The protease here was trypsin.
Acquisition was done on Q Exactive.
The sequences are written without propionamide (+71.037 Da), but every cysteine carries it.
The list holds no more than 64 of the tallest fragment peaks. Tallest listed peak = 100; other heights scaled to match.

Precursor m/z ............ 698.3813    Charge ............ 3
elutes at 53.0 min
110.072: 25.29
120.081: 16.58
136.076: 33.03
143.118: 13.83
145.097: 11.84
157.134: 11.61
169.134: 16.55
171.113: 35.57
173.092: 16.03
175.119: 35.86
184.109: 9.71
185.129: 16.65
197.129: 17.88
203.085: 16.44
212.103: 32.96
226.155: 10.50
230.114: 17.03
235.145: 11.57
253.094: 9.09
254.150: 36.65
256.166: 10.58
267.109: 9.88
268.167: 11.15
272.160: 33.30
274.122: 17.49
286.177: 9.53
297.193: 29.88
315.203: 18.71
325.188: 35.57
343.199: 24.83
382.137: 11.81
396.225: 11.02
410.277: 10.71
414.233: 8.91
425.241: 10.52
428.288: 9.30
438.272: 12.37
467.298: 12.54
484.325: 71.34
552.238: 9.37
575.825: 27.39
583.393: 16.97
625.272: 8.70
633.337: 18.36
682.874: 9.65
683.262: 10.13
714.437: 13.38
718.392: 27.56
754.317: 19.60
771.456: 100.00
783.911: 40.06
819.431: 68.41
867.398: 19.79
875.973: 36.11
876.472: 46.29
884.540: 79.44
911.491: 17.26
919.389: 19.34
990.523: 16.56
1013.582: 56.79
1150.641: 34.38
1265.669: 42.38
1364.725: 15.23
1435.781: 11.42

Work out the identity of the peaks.
110.072 -> imm H; 143.118 -> a2; 145.097 -> int. TA-28; 157.134 -> int. AL-28; 169.134 -> int. VP-28; 171.113 -> b2; 173.092 -> int. TA; 175.119 -> y1; 185.129 -> int. AL; 197.129 -> int. VP; 203.085 -> int. AM; 212.103 -> int. GTA-18; 230.114 -> int. GTA; 253.094 -> int. DH; 254.150 -> b3-18; 256.166 -> int. ALA; 267.109 -> int. HE; 268.167 -> int. TAL-18; 272.160 -> b3; 274.122 -> int. AMA; 286.177 -> int. TAL; 315.203 -> a4; 325.188 -> b4-18; 343.199 -> b4; 382.137 -> int. DHE; 438.272 -> b5-18; 467.298 -> y4-17; 484.325 -> y4; 575.825 -> y10^2; 583.393 -> y5; 633.337 -> y11^2; 682.874 -> y12^2; 714.437 -> y6; 718.392 -> y13^2; 771.456 -> y7; 783.911 -> y14^2; 819.431 -> y15^2; 875.973 -> y16^2; 876.472 -> y16^2 iso1; 884.540 -> y8; 911.491 -> y17^2; 990.523 -> y19^2; 1013.582 -> y9; 1150.641 -> y10; 1265.669 -> y11; 1364.725 -> y12; 1435.781 -> y13

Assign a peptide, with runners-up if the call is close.
LGTALAMAVDHEIGMVPLVR (confident)

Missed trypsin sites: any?
It has none.